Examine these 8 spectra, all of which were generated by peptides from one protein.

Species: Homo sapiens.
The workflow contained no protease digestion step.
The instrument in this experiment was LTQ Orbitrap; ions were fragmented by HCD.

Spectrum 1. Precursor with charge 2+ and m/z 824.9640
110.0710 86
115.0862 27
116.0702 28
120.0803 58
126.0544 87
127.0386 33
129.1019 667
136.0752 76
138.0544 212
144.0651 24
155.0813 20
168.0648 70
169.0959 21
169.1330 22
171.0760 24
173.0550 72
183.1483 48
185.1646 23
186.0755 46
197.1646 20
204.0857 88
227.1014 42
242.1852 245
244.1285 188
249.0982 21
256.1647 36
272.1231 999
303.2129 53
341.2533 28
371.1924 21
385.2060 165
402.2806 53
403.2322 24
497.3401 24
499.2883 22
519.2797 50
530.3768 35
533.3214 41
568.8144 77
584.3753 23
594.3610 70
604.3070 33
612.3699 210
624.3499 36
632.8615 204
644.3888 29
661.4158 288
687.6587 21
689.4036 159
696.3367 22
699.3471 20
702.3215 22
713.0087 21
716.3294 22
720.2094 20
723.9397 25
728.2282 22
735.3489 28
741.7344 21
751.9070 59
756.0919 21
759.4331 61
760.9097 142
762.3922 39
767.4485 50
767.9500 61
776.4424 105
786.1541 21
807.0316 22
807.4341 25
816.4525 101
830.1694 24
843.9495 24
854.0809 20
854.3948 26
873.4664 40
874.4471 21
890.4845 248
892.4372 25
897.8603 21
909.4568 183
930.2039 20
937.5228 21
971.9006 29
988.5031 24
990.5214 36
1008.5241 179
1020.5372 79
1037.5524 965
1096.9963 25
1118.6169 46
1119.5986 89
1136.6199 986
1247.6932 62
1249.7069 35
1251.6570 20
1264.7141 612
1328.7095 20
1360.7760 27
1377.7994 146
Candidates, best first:
* DGVIKVFNDMKVRK (high)
Assignments:
  303.2129 y2+
  402.2806 y3+
  530.3768 y4+
  661.4158 y5+
  776.4424 y6+
  890.4845 y7+
  1037.5524 y8+
  519.2797 y8++
  1136.6199 y9+
  568.8144 y9++
  1264.7141 y10+
  632.8615 y10++
  1377.7994 y11+
  689.4036 y11++
  767.4485 y13++
  173.0550 b2+
  272.1231 b3+
  385.2060 b4+
  612.3699 b6+
  759.4331 b7+
  988.5031 b9+
  751.9070 b13++
  129.1019 y1-H2O+
  644.3888 y5-NH3+
  1118.6169 y9-H2O+
  1119.5986 y9-NH3+
  1247.6932 y10-NH3+
  624.3499 y10-NH3++
  1360.7760 y11-NH3+
  594.3610 b6-H2O+
  1328.7095 b12-H2O+
  244.1285 a3+
  584.3753 a6+
  816.4525 prec-NH3++
  242.1852 int IK
  341.2533 int VIK
  120.0803 F immonium
  767.9500 y13++ M+1

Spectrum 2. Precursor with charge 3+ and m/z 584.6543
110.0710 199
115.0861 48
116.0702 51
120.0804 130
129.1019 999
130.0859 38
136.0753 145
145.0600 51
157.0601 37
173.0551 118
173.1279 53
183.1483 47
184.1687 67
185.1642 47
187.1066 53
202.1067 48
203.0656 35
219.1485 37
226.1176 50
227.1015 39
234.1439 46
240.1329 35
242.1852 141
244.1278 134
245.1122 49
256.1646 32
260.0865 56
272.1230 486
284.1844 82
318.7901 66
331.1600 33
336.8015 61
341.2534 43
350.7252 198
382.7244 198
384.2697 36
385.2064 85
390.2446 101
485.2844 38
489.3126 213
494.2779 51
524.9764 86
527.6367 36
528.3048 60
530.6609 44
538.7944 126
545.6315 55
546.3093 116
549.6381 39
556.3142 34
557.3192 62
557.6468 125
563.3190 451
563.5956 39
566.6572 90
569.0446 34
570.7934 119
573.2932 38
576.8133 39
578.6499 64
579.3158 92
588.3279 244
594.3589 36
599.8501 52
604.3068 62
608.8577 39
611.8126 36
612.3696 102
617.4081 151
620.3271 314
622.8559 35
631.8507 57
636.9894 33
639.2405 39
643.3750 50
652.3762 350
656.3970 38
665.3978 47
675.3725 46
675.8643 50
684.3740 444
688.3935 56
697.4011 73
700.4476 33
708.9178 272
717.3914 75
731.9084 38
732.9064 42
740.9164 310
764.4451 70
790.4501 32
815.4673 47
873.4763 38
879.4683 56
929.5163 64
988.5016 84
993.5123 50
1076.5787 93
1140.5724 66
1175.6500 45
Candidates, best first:
* DGVIKVFNDM(ox)KVRKS (high)
Assignments:
  234.1439 y2+
  390.2446 y3+
  489.3126 y4+
  617.4081 y5+
  764.4451 y6+
  382.7244 y6++
  879.4683 y7+
  993.5123 y8+
  1140.5724 y9+
  570.7934 y9++
  620.3271 y10++
  684.3740 y11++
  740.9164 y12++
  494.2779 y12+++
  790.4501 y13++
  546.3093 y14+++
  173.0551 b2+
  272.1230 b3+
  385.2064 b4+
  612.3696 b6+
  873.4763 b8+
  988.5016 b9+
  700.4476 y6-CH4SO+
  350.7252 y6-CH4SO++
  815.4673 y7-CH4SO+
  929.5163 y8-CH4SO+
  1076.5787 y9-CH4SO+
  538.7944 y9-CH4SO++
  1175.6500 y10-CH4SO+
  588.3279 y10-CH4SO++
  611.8126 y10-NH3++
  652.3762 y11-CH4SO++
  675.3725 y11-H2O++
  675.8643 y11-NH3++
  708.9178 y12-CH4SO++
  731.9084 y12-H2O++
  594.3589 b6-H2O+
  145.0600 a2+
  244.1278 a3+
  563.3190 prec-CH4SO+++
  578.6499 prec-H2O+++
  341.2534 int VIK
  384.2697 int KVR
  120.0804 F immonium

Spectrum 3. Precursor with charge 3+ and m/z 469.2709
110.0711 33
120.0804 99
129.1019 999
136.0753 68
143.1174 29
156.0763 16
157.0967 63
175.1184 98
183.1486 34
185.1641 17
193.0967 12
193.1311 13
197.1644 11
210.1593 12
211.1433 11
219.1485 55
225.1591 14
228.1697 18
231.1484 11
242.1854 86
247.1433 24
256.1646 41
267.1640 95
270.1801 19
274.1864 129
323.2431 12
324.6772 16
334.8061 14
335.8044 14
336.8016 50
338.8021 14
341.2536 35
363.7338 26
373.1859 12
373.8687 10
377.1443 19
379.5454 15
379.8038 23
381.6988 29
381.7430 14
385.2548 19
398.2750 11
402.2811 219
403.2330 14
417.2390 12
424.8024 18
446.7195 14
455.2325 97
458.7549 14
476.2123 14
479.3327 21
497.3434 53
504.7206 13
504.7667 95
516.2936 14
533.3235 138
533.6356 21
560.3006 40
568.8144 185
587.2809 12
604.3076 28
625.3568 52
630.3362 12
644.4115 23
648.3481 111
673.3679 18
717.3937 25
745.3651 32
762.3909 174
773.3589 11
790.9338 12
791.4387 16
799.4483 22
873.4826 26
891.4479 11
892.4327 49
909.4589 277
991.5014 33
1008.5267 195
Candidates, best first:
* GVIKVFNDMKVR (high)
Assignments:
  175.1184 y1+
  274.1864 y2+
  402.2811 y3+
  533.3235 y4+
  267.1640 y4++
  648.3481 y5+
  324.6772 y5++
  762.3909 y6+
  381.6988 y6++
  909.4589 y7+
  455.2325 y7++
  1008.5267 y8+
  504.7667 y8++
  568.8144 y9++
  379.5454 y9+++
  625.3568 y10++
  417.2390 y10+++
  157.0967 b2+
  270.1801 b3+
  398.2750 b4+
  497.3434 b5+
  644.4115 b6+
  873.4826 b8+
  385.2548 y3-NH3+
  193.1311 y3-NH3++
  516.2936 y4-NH3+
  630.3362 y5-H2O+
  745.3651 y6-NH3+
  373.1859 y6-NH3++
  891.4479 y7-H2O+
  892.4327 y7-NH3+
  446.7195 y7-NH3++
  991.5014 y8-NH3+
  560.3006 y9-NH3++
  479.3327 b5-H2O+
  129.1019 a2+
  242.1854 a3+
  219.1485 int VF-CO
  228.1697 int KV
  247.1433 int VF
  341.2536 int VIK
  377.1443 int FND
  476.2123 int VFND
  120.0804 F immonium

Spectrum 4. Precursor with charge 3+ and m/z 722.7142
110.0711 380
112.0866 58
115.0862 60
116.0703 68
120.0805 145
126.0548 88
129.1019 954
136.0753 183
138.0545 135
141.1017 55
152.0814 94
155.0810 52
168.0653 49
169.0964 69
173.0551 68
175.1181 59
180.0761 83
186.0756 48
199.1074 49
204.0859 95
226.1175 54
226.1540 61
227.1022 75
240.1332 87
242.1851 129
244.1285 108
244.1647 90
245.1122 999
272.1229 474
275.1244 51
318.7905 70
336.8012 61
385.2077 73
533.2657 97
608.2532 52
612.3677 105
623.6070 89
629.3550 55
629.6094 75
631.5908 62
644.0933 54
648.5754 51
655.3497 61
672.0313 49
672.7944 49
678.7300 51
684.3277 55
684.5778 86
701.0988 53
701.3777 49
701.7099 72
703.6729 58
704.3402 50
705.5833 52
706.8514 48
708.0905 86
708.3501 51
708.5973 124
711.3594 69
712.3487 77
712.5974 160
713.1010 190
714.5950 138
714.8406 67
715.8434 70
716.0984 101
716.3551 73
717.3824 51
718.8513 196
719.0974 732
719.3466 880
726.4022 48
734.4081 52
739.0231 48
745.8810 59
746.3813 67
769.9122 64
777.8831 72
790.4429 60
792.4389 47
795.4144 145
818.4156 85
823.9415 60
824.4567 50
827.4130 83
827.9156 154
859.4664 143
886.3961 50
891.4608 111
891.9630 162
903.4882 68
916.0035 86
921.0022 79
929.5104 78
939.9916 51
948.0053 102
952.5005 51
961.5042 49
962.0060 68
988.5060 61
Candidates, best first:
* DGVIKVFNDM(ox)KVRKSSTPE (high)
Assignments:
  245.1122 y2+
  903.4882 y8+
  704.3402 y12++
  777.8831 y13++
  827.4130 y14++
  891.4608 y15++
  948.0053 y16++
  173.0551 b2+
  272.1229 b3+
  385.2077 b4+
  612.3677 b6+
  988.5060 b9+
  823.9415 b14++
  961.5042 b17++
  227.1022 y2-H2O+
  745.8810 y13-CH4SO++
  795.4144 y14-CH4SO++
  818.4156 y14-H2O++
  859.4664 y15-CH4SO++
  916.0035 y16-CH4SO++
  952.5005 b17-H2O++
  244.1285 a3+
  701.3777 prec-CH4SO+++
  112.0866 R-NH3 immonium
  120.0805 F immonium
  701.7099 prec-CH4SO+++ M+1
  746.3813 y13-CH4SO++ M+1
  827.9156 y14++ M+1
  891.9630 y15++ M+1
  962.0060 b17++ M+1

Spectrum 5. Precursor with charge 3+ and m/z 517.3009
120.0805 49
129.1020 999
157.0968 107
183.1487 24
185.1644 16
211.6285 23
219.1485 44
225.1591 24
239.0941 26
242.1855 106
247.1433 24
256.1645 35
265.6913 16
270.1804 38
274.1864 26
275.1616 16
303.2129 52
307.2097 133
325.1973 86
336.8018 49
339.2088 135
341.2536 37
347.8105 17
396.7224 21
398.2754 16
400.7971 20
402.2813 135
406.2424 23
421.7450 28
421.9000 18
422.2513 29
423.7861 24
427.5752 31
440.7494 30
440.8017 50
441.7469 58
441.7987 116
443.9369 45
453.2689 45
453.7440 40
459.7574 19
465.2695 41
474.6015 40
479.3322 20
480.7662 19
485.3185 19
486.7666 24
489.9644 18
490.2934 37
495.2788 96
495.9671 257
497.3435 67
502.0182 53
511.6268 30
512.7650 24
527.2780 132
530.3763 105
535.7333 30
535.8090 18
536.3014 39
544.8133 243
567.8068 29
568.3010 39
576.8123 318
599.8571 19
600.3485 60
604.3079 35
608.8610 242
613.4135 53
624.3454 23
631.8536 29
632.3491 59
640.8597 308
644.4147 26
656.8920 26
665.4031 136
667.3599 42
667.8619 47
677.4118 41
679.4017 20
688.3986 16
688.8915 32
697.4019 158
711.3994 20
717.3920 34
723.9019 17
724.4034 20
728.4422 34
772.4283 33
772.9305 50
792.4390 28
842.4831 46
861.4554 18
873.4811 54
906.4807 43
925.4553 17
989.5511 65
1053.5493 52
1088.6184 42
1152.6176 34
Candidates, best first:
* GVIKVFNDM(ox)KVRK (high)
Assignments:
  303.2129 y2+
  402.2813 y3+
  530.3763 y4+
  265.6913 y4++
  677.4118 y5+
  339.2088 y5++
  792.4390 y6+
  396.7224 y6++
  906.4807 y7+
  453.7440 y7++
  1053.5493 y8+
  527.2780 y8++
  1152.6176 y9+
  576.8123 y9++
  640.8597 y10++
  427.5752 y10+++
  697.4019 y11++
  465.2695 y11+++
  157.0968 b2+
  270.1804 b3+
  398.2754 b4+
  497.3435 b5+
  644.4147 b6+
  873.4811 b8+
  624.3454 b11++
  613.4135 y5-CH4SO+
  307.2097 y5-CH4SO++
  728.4422 y6-CH4SO+
  842.4831 y7-CH4SO+
  421.7450 y7-CH4SO++
  989.5511 y8-CH4SO+
  495.2788 y8-CH4SO++
  1088.6184 y9-CH4SO+
  544.8133 y9-CH4SO++
  567.8068 y9-H2O++
  568.3010 y9-NH3++
  608.8610 y10-CH4SO++
  631.8536 y10-H2O++
  632.3491 y10-NH3++
  665.4031 y11-CH4SO++
  688.3986 y11-H2O++
  688.8915 y11-NH3++
  479.3322 b5-H2O+
  129.1020 a2+
  242.1855 a3+
  495.9671 prec-CH4SO+++
  511.6268 prec-NH3+++
  219.1485 int VF-CO
  247.1433 int VF
  341.2536 int VIK
  120.0805 F immonium

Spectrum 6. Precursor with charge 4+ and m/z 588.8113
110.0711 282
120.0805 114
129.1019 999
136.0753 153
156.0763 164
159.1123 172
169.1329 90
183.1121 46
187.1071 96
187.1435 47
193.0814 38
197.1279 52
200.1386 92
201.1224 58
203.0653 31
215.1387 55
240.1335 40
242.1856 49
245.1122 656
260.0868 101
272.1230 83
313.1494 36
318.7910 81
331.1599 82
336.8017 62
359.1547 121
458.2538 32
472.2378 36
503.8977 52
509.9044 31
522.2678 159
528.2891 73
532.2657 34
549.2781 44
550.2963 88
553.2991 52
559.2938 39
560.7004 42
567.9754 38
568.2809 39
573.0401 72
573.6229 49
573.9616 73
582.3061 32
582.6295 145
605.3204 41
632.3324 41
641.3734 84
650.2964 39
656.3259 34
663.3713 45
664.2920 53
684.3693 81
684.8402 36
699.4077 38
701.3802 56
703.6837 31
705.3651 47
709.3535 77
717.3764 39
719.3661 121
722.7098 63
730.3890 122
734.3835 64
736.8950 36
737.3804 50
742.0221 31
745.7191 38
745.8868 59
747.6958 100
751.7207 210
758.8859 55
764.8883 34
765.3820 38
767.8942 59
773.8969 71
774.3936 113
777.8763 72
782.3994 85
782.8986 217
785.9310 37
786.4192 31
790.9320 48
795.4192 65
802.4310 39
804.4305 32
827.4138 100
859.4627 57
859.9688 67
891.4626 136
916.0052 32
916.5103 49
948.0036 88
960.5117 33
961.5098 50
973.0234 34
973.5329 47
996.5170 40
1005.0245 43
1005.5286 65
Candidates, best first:
* VSDGVIKVFNDM(ox)KVRKSSTPE (high)
Assignments:
  245.1122 y2+
  777.8763 y13++
  827.4138 y14++
  891.4626 y15++
  948.0036 y16++
  632.3324 y16+++
  684.3693 y18+++
  722.7098 y19+++
  751.7207 y20+++
  187.1071 b2+
  359.1547 b4+
  699.4077 b7+
  960.5117 b17++
  795.4192 y14-CH4SO++
  859.4627 y15-CH4SO++
  916.0052 y16-CH4SO++
  553.2991 b6-H2O+
  159.1123 a2+
  331.1599 a4+
  260.0868 int SDG
  272.1230 int DGV
  120.0805 F immonium
  859.9688 y15-CH4SO++ M+1
  916.5103 y16-CH4SO++ M+1

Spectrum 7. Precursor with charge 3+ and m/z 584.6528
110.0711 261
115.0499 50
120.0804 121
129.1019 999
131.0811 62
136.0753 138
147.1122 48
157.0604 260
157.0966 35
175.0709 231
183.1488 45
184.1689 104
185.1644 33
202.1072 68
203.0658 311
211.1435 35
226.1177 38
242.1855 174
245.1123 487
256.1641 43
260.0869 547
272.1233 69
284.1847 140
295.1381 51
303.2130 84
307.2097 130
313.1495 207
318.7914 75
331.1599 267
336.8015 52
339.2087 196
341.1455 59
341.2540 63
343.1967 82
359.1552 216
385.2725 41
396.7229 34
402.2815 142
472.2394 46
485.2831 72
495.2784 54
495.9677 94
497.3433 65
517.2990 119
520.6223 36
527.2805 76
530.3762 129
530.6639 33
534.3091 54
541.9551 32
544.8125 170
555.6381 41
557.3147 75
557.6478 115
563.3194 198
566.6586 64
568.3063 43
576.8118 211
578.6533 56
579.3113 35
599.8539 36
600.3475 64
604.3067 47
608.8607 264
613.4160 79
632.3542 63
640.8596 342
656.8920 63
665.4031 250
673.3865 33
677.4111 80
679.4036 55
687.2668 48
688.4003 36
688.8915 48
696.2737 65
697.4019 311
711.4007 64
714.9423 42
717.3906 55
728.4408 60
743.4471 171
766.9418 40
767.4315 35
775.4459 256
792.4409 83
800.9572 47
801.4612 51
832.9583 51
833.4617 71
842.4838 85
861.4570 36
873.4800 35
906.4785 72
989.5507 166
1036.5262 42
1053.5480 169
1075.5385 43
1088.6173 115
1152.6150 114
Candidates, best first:
* SDGVIKVFNDM(ox)KVRK (high)
Assignments:
  147.1122 y1+
  303.2130 y2+
  402.2815 y3+
  530.3762 y4+
  677.4111 y5+
  339.2087 y5++
  792.4409 y6+
  396.7229 y6++
  906.4785 y7+
  1053.5480 y8+
  527.2805 y8++
  1152.6150 y9+
  576.8118 y9++
  640.8596 y10++
  697.4019 y11++
  775.4459 y13++
  517.2990 y13+++
  832.9583 y14++
  555.6381 y14+++
  203.0658 b2+
  260.0869 b3+
  359.1552 b4+
  472.2394 b5+
  1075.5385 b10+
  129.1019 y1-H2O+
  613.4160 y5-CH4SO+
  307.2097 y5-CH4SO++
  728.4408 y6-CH4SO+
  842.4838 y7-CH4SO+
  989.5507 y8-CH4SO+
  1036.5262 y8-NH3+
  495.2784 y8-CH4SO++
  1088.6173 y9-CH4SO+
  544.8125 y9-CH4SO++
  608.8607 y10-CH4SO++
  665.4031 y11-CH4SO++
  688.4003 y11-H2O++
  688.8915 y11-NH3++
  743.4471 y13-CH4SO++
  800.9572 y14-CH4SO++
  341.1455 b4-H2O+
  175.0709 a2+
  331.1599 a4+
  563.3194 prec-CH4SO+++
  578.6533 prec-H2O+++
  272.1233 int DGV
  341.2540 int VIK
  120.0804 F immonium
  801.4612 y14-CH4SO++ M+1
  833.4617 y14++ M+1

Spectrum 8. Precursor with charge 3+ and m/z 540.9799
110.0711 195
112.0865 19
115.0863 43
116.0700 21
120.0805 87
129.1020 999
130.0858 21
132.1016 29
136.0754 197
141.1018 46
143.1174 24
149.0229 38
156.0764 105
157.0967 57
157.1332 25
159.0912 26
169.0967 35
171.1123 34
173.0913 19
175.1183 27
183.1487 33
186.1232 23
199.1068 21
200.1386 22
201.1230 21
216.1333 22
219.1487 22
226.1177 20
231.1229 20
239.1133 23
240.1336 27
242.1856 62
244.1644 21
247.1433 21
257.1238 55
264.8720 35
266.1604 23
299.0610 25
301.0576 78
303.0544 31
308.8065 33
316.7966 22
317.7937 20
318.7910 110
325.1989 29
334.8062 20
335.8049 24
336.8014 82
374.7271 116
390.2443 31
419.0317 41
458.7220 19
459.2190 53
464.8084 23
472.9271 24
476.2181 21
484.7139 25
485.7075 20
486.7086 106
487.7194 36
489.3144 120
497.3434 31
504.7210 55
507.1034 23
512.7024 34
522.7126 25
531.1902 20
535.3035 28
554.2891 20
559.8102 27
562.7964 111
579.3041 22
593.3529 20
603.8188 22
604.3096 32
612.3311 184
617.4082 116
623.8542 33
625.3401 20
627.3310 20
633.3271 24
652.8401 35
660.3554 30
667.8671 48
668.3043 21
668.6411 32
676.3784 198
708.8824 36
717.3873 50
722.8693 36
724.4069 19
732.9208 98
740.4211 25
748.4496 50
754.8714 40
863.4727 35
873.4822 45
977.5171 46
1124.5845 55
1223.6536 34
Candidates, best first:
* GVIKVFNDMKVRKS (high)
Assignments:
  390.2443 y3+
  489.3144 y4+
  617.4082 y5+
  748.4496 y6+
  374.7271 y6++
  863.4727 y7+
  977.5171 y8+
  1124.5845 y9+
  562.7964 y9++
  1223.6536 y10+
  612.3311 y10++
  676.3784 y11++
  732.9208 y12++
  157.0967 b2+
  497.3434 b5+
  873.4822 b8+
  216.1333 y2-H2O+
  554.2891 y9-NH3++
  603.8188 y10-NH3++
  667.8671 y11-NH3++
  724.4069 y12-NH3++
  129.1020 a2+
  242.1856 a3+
  535.3035 prec-NH3+++
  219.1487 int VF-CO
  247.1433 int VF
  112.0865 R-NH3 immonium
  120.0805 F immonium

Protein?
Cofilin-1 (CFL1, P23528).

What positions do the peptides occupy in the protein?
VSDGVIKVFNDMKVRKSSTPE (7-27), SDGVIKVFNDMKVRK (8-22), DGVIKVFNDMKVRK (9-22), DGVIKVFNDMKVRKS (9-23), DGVIKVFNDMKVRKSSTPE (9-27), GVIKVFNDMKVR (10-21), GVIKVFNDMKVRK (10-22), GVIKVFNDMKVRKS (10-23).

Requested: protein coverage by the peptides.
21 of 166 amino acid residues (13%).